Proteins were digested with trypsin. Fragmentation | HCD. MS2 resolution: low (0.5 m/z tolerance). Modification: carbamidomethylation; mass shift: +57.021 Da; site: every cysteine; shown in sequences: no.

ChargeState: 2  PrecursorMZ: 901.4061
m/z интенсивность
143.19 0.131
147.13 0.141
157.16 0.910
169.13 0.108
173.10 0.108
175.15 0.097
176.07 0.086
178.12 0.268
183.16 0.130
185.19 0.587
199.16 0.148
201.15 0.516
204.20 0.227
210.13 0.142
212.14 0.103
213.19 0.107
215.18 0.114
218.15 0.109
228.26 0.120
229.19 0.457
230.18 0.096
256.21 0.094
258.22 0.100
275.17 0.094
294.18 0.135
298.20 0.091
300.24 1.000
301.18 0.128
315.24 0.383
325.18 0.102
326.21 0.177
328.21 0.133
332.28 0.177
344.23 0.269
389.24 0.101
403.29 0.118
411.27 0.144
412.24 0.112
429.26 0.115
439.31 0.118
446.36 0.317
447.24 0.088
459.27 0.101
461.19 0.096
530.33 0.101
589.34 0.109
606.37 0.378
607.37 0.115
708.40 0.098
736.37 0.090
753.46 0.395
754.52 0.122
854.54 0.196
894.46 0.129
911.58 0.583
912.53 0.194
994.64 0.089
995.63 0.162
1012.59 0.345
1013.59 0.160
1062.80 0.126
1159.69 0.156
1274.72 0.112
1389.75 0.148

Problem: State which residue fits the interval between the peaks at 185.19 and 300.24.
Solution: Taking the difference yields 115.05, in agreement with aspartate (D), residue mass 115.03.

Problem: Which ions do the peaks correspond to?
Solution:
y(1): 147.13
y(2): 204.20
y(3): 332.28
y(4): 446.36
y(5): 606.37
y(6): 753.46
y(7): 854.54
y(8): 911.58
y(9): 1012.59
y(10): 1159.69
y(11): 1274.72
y(12): 1389.75
b(2): 185.19
b(3): 300.24
y(3)-NH3: 315.24
y(5)-NH3: 589.34
y(8)-NH3: 894.46
a(2): 157.16
y(4) isotope: 447.24
y(5) isotope: 607.37
y(6) isotope: 754.52
y(8) isotope: 912.53
y(9) isotope: 1013.59

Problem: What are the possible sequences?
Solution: AIDLDDFTGTFCNQGK (0.99)